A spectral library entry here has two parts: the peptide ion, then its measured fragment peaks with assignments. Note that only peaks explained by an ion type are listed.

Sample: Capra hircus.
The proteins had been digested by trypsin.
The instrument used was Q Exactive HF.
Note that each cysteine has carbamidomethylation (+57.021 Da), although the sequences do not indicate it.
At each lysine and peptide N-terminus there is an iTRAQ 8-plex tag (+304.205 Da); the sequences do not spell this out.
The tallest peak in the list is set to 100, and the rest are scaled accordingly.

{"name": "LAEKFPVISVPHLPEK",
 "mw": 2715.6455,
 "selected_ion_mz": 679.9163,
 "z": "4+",
 "mz": [110.0712,169.1338,197.1292,207.1239,235.1193,339.2083,348.2038,397.2446,418.2944,451.3149,489.3298,525.8384,580.3582,590.3606,599.3732,618.3803,647.8992,677.4106,697.4311,753.9678,788.4854,790.4958,797.4887,838.0169,847.0305,1024.6127],
 "intensity": [46,18,8,42,68,23,9,5,31,46,11,52,16,10,95,13,12,100,68,24,71,13,38,16,8,6],
 "assignment": ["imm(H)","PV-CO internal","PV internal","PH-CO internal","PH internal","y3++","PHL internal","PVIS internal","b1","y1","b2","b4++","y2","b5-H2O++","b5++","b3","b6++","y3","b7++","b8++","b9-H2O++","y4","b9++","b10-H2O++","b10++","y6"]}
Confidence in the match: high

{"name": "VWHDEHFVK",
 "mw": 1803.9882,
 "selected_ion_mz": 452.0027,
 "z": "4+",
 "mz": [110.0713,159.0913,239.1137,249.0988,253.0934,257.1399,267.1090,285.1347,305.2082,324.1443,364.1256,364.2087,376.2835,382.1362,404.2764,414.1768,421.7248,439.1724,486.2466,519.1949,529.2036,550.3821,554.7721,562.3613,590.3559,608.3241,697.4503,699.4195,727.4158,842.4437,943.4833,971.4866],
 "intensity": [100,38,2,4,11,2,7,3,12,4,7,3,5,10,36,1,17,4,11,4,2,12,3,4,9,2,4,1,2,9,3,10],
 "assignment": ["imm(H)","imm(W)","EH-CO internal","EH-H2O internal","HD internal","HF-CO internal","EH internal","HF internal","cleaved tag","WH internal","HDE-H2O internal","b3++","a1","HDE internal","b1","EHF internal","b4++","WHD internal","b5++","HDEH internal","DEHF internal","y2","b6++","a2","b2","y7++","y3","a3","b3","b4","a5","b5"]}
Confidence in the match: high

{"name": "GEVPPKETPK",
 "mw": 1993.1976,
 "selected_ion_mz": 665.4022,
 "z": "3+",
 "mz": [102.0554,274.6895,305.2075,362.2299,451.3141,463.2781,491.2728,548.3676,562.3463,590.3409,649.4112,659.4039,687.3934,702.9367,778.4541,857.4964,1404.8562],
 "intensity": [4,3,14,34,23,21,100,34,21,58,11,4,7,20,4,4,6],
 "assignment": ["imm(E)","y2++","cleaved tag","b1","y1","a2","b2","y2","a3","b3","y3","precursor-H2O+++","b4","y7++","y4","PPKET internal","y7"]}
Confidence in the match: high

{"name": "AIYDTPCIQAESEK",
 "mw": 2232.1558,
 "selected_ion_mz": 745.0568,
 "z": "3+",
 "mz": [101.0711,102.0548,133.0434,136.0758,172.1086,173.0926,183.0770,189.0875,199.0714,200.1042,201.0883,217.0819,230.0962,242.1504,258.0913,279.0984,305.2093,371.1753,376.2461,402.1813,451.3152,461.3361,489.3314,499.2353,562.3470,580.3589,624.3990,652.3944,667.3900,767.4218,778.4222,796.4331,840.4752,849.4543,850.4597,867.4702,868.4688,965.5303,977.5128,978.5030,995.5345,1125.5518],
 "intensity": [17,9,9,20,4,5,5,5,7,6,6,8,34,10,52,8,19,13,91,4,45,13,86,11,6,15,9,35,45,100,10,23,8,4,38,36,83,4,4,12,11,30],
 "assignment": ["imm(Q)","imm(E)","imm(C(cam))","imm(Y)","QA-CO internal","AE-CO internal","AE-H2O internal","DT-CO internal","DT-H2O internal","QA internal","AE internal","DT internal","PC-CO internal","IQ internal","PC internal","YD internal","cleaved tag","PCI internal","b1","CIQ internal","y1","a2","b2","PCIQ internal","y2-H2O","y2","a3","b3","y3","b4","y4-H2O","y4","a5","y5-H2O","b5-H2O","y5","b5","b6","y6-H2O","y6-NH3","y6","b7"]}
Confidence in the match: high

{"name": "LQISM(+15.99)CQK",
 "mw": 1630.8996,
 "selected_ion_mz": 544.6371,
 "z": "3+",
 "mz": [101.0708,133.0432,305.2081,390.2969,418.2921,451.3137,518.3583,546.3519,562.3481,579.3831,659.4396,728.4603,739.4023,746.4626],
 "intensity": [38,17,59,11,100,62,9,93,26,8,11,10,13,13],
 "assignment": ["imm(Q)","imm(C(cam))","cleaved tag","a1","b1","y1","a2","b2","y2-NH3","y2","b3","b4-H2O","y3","b4"]}
Confidence in the match: high